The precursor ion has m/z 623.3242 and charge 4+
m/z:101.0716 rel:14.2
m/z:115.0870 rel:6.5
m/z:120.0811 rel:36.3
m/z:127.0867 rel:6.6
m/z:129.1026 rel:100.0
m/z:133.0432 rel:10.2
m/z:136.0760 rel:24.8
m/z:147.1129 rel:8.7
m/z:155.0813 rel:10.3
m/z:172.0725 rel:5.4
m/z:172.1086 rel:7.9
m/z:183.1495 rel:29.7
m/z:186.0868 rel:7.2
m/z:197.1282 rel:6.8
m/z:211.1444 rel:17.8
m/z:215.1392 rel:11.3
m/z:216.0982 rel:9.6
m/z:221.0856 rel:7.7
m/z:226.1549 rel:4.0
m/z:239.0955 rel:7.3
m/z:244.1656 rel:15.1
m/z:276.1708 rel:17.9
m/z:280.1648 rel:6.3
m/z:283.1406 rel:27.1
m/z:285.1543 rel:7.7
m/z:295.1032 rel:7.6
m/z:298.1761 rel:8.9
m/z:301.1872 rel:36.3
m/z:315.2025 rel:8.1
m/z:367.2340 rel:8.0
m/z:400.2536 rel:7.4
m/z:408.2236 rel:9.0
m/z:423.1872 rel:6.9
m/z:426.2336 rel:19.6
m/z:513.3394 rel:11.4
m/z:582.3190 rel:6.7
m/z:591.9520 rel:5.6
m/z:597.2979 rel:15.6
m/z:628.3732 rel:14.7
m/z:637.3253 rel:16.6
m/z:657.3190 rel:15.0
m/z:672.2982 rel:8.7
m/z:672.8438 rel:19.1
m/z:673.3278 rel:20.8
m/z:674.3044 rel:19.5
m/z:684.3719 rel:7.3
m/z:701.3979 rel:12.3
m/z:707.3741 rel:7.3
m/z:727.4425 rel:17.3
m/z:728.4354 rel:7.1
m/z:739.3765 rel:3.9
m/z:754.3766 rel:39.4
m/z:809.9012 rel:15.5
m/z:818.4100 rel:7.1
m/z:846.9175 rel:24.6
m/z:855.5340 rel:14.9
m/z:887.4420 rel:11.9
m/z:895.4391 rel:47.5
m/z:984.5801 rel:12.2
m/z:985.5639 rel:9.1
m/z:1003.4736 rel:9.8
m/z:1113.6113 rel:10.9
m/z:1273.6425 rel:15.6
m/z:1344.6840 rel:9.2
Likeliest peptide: FKPLSQPGQYAC[+57.0215]EEKVDLVGPK [almost certain]
Molecular formula: C112H176N28O34S
Cleavages seen: 17 of 21
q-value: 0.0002
Source protein: Phosphate propanoyltransferase (CD630_26830, Q183B8)
Residues: 32-53
Observed mass: 2489.268 Da
Fragment assignments: Q immonium (101.0716); F immonium (120.0811); int PG-CO (127.0867); y1-H2O (129.1026); C(cam) immonium (133.0432); Y immonium (136.0760); y1 (147.1129); int PG (155.0813); int PL-CO (183.1495); int GQ (186.0868); int PL (211.1444); int SQ (216.0982); y2-H2O (226.1549); y2 (244.1656); b2 (276.1708); int PLS-H2O (280.1648); int QPG (283.1406); int PLS (298.1761); y3 (301.1872); int LVGP (367.2340); y4 (400.2536); int PLSQ (426.2336); y5 (513.3394); y16+++ (597.2979); y6 (628.3732); y11++ (637.3253); y12++ (672.8438); b6-NH3 (684.3719); b6 (701.3979); y7 (727.4425); y13++ (754.3766); y14-NH3++ (809.9012); y14++ (818.4100); y15++ (846.9175); y8 (855.5340); y16++ (895.4391); y9 (984.5801); y10 (1113.6113); y11 (1273.6425); y12 (1344.6840)

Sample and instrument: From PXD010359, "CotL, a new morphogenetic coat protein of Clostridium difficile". Species of origin: Clostridioides difficile 630. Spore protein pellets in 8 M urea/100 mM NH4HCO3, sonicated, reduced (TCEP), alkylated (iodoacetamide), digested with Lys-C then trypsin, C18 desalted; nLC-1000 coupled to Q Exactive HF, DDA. Experimental condition: strain: 630; material: spores; extract: total spore proteins, urea 8 M. Proteins were subjected to digestion with trypsin. The fragmentation method was HCD, and the measurements were made on Q Exactive HF.